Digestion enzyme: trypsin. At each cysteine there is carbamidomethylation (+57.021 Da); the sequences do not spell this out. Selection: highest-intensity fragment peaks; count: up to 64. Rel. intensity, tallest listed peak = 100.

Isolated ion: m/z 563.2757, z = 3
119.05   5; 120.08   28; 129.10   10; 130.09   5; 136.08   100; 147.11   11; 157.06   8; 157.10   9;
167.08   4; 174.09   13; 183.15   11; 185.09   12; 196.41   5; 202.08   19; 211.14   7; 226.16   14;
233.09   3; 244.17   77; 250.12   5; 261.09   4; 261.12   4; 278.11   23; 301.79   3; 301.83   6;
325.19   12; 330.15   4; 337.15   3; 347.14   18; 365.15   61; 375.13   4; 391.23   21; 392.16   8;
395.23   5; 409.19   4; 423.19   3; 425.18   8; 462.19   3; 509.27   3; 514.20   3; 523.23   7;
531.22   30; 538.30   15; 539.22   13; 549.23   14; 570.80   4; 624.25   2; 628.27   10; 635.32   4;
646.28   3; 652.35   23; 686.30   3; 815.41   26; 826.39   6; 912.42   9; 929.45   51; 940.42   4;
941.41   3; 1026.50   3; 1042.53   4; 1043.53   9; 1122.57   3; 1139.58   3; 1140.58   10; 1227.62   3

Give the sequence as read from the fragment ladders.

The precursor has m/z 563.2757 and charge 3+, which gives a neutral mass of 1686.805 Da.

y ladder, starting at 19.018 for water plus a proton, read from the C-terminus:
y1 147.11: +128.09 = K
y2 244.17: +97.06 = P
y3 391.23: +147.06 = F
y4 538.30: +147.07 = F
y5 652.35: +114.05 = N
y6 815.41: +163.06 = Y
y7 929.45: +114.04 = N
y8 1042.53: +113.08 = L/I
y9 1139.58: +97.05 = P
Delta (MH+ - last y): 548.23 = a stretch of undetermined residues

The b ladder begins at 1.007 (a proton) and is read from the N-terminus:
b2 202.08: +201.07 = a gap, perhaps N + S
b3 365.15: +163.07 = Y
b4 462.19: +97.04 = P
b5 549.23: +87.04 = S
b6 646.28: +97.05 = P

Together the steps give <gap 201.07>YPSPLNYNFFPK, with each open stretch written as its mass. Read L as L or I.

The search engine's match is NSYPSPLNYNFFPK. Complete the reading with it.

The gap of 201.07 is NS, calculated 201.075.
Peptide mass: 1686.804 Da (calculated).

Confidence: 99%
Annotation: 147.11 y1 | 244.17 y2 | 391.23 y3 | 538.30 y4 | 652.35 y5 | 815.41 y6 | 929.45 y7 | 1042.53 y8 | 1139.58 y9 | 202.08 b2 | 365.15 b3 | 462.19 b4 | 549.23 b5 | 646.28 b6 | 129.10 y1-H2O | 130.09 y1-NH3 | 226.16 y2-H2O | 635.32 y5-NH3 | 912.42 y7-NH3 | 1122.57 y9-NH3 | 347.14 b3-H2O | 531.22 b5-H2O | 628.27 b6-H2O | 174.09 a2 | 337.15 a3 | 157.10 int. PS-CO | 167.08 int. PS-H2O | 183.15 int. PL-CO | 185.09 int. PS | 211.14 int. PL | 250.12 int. NY-CO | 261.12 int. YP | 278.11 int. NY | 325.19 int. PLN | 392.16 int. NYN | 395.23 int. PSPL | 409.19 int. NFF | 425.18 int. YNF | 509.27 int. PSPLN | 539.22 int. NYNF | 120.08 Imm-F | 136.08 Imm-Y